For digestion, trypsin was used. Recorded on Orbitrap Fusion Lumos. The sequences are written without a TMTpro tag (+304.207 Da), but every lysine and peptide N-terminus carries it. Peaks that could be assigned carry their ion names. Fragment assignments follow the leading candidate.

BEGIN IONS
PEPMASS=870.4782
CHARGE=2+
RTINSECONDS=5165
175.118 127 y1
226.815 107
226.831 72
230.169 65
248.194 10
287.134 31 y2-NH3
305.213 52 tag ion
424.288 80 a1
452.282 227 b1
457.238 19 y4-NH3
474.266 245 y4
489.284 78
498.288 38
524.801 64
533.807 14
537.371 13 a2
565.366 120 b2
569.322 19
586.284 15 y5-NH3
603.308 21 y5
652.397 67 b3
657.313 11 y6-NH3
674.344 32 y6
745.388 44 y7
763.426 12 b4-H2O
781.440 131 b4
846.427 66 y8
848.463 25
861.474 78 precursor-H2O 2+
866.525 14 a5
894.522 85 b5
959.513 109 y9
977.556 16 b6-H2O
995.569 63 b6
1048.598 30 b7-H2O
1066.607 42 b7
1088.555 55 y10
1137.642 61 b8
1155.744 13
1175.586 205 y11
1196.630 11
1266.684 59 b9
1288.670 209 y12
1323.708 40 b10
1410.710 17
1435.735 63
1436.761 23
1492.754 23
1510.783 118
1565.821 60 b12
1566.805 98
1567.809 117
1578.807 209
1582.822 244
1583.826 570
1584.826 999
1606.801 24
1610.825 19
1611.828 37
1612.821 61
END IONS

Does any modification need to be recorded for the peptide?
No modifications to list.

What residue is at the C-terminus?
Arginine (R).

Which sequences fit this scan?
FLSELTAAEGLER (confidence 99%)